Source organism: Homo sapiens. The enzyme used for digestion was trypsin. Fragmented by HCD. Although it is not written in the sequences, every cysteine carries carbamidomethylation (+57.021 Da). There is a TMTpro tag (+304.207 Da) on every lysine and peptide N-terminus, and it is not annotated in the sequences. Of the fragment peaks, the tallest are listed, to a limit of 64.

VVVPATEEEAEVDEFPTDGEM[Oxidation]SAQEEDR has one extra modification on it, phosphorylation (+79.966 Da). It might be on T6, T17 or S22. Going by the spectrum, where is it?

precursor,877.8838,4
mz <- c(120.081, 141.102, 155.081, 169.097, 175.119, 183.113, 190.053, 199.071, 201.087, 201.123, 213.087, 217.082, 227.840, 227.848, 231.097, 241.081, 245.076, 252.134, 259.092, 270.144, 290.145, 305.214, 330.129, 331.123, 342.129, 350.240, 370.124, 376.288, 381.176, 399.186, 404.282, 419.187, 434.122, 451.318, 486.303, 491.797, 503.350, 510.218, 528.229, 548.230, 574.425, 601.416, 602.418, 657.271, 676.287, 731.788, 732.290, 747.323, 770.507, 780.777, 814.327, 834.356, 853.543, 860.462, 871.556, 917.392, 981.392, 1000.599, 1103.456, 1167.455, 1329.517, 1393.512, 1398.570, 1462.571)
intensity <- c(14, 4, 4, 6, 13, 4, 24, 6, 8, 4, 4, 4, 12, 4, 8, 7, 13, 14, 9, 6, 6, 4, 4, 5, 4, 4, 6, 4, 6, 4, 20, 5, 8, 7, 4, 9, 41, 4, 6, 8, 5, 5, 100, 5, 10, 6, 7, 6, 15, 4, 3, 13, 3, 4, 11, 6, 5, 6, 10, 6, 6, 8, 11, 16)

It sits on T17: VVVPATEEEAEVDEFPT[Phospho]DGEM[Oxidation]SAQEEDR. Evidence: y7 at 834.356, y8 at 981.392 and y10 at 1167.455. Fits T17. Does not fit S22. Supporting ion data: y13++ at 780.777, b6 at 871.556 and b7 at 1000.599. Fit: T17, not T6.

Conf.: near certain
Peak assignments: 120.08 = imm(F), 141.10 = internal PA-CO, 169.10 = internal PA, 175.12 = y1, 201.09 = internal EA, 213.09 = internal TE-H2O, 217.08 = internal DE-CO, 231.10 = internal TE, 241.08 = internal EE-H2O, 245.08 = internal DE, 252.13 = internal PAT-H2O, 259.09 = internal EE, 270.14 = internal PAT, 290.15 = y2, 305.21 = intact tag, 330.13 = internal EEA, 376.29 = a1, 399.19 = internal PATE, 404.28 = b1, 419.19 = y3, 503.35 = b2, 528.23 = internal PATEE, 548.23 = y4, 574.43 = a3, 602.42 = b3, 657.27 = internal PATEEE, 676.29 = y5, 731.79 = y13-H3PO4++, 732.29 = y13-H3PO4++ iso1, 747.32 = y6, 770.51 = b5, 780.78 = y13++, 834.36 = y7, 853.54 = b6-H2O, 871.56 = b6, 917.39 = y8-CH4SO, 981.39 = y8, 1000.60 = b7, 1103.46 = y10-CH4SO, 1167.46 = y10, 1462.57 = y13-H3PO4